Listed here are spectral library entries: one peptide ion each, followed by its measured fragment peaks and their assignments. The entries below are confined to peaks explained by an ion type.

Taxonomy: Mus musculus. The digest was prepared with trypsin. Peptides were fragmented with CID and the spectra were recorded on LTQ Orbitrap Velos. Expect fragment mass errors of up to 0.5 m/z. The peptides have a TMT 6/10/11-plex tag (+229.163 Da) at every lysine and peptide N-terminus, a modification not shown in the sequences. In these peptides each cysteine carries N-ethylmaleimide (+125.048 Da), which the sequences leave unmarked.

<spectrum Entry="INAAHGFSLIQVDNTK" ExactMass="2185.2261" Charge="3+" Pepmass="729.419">
<peak_mz>376.31 470.81 505.27 514.44 561.93 570.92 591.45 627.38 691.53 706.36 723.62 741.08 798.51 805.39 855.56 906.05 916.41 933.49</peak_mz>
<abundance>151 123 119 177 542 256 134 624 1000 468 130 275 277 260 179 161 132 335</abundance>
<assignment>"y1" "b7^2" "b8-18^2" "b8^2" "b9-18^2" "b9^2" "y3" "b10^2" "b11^2" "y4" "precursor-18^3" "b12^2" "b13^2" "y5" "b14^2" "b15^2" "y6-17" "y6"</assignment>
</spectrum>
ID confidence: confident

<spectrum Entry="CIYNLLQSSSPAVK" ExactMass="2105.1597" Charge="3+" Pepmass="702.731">
<peak_mz>322.41 376.29 475.42 481.44 537.95 601.72 630.32 636.59 643.41 644.44 645.60 680.03 687.30 689.29 723.30 730.45 731.48 732.56 817.53 866.24 961.49 1074.51 1075.56</peak_mz>
<abundance>150 256 96 112 342 152 104 146 1000 388 681 330 116 131 319 186 108 196 114 406 129 130 103</abundance>
<assignment>"y4^2" "y1" "y2" "b5^2" "b6^2" "b7^2" "y10^2" "b8-18^2" "y4" "y4 M+1" "b8^2" "b9-18^2" "y11^2" "b9^2" "b10-18^2" "y5" "y5 M+1" "b10^2" "y6" "b13^2" "b5" "b6" "b6 M+1"</assignment>
</spectrum>
ID confidence: confident